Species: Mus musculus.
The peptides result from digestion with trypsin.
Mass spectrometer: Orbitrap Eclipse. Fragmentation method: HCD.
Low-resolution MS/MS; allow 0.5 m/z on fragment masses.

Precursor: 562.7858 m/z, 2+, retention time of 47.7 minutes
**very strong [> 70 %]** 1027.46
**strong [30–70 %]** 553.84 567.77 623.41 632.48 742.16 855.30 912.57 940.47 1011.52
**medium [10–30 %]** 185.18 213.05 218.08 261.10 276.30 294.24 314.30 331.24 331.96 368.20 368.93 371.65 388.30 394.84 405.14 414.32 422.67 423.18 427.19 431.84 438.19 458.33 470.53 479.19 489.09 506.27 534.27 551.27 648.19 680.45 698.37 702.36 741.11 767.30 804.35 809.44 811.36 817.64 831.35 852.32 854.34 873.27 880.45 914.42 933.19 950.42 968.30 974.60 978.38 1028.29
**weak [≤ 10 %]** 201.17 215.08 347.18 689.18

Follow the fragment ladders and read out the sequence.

The precursor at m/z 562.7858, charge 2+, has a neutral mass of 1123.557 Da.

y series (read from the C-terminus; start 19.018, water plus a proton):
y2 294.24: +275.22 = tentatively C(+57.02) + D, or F + K/Q, or K/Q + M(+15.99), order unknown
y3 423.18: +128.94 = E
y4 551.27: +128.09 = K/Q
y6 811.36: +260.09 = tentatively E + M, or F + L/I, or L/I + M(+15.99), or P + Y, order unknown
y7 912.57: +101.21 = T
y8 1011.52: +98.95 = V
From the last y ion to the intact peptide (MH+): 113.04 = L/I

b ladder from the N-terminus, baseline proton = 1.007:
b2 213.05: +212.04 = tentatively D + P, or L/I + V, order unknown
b3 314.30: +101.25 = T
b? 702.36: +388.06 = a gap of unknown composition
b? 831.35: +128.99 = E
b? 978.38: +147.03 = F
Spacing between the final b ion and MH+ minus water: 128.17 = K/Q

Result: LVT(260.09 Da)(K/Q)EF(K/Q), incomplete where a mass is shown. I and L are not distinguished.

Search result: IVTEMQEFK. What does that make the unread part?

260.09 Da is EM, whose residues add up to 260.083.
Its calculated mass is 1123.558 Da, and the precursor gives 1123.557.

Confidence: 0.95
Interpreted peaks:
185.18 a(2)
213.05 b(2)
294.24 y(2)
314.30 b(3)
423.18 y(3)
506.27 y(8)++
534.27 y(4)-NH3
551.27 y(4)
553.84 prec-H2O++
702.36 b(6)
811.36 y(6)
831.35 b(7)
912.57 y(7)
978.38 b(8)
1011.52 y(8)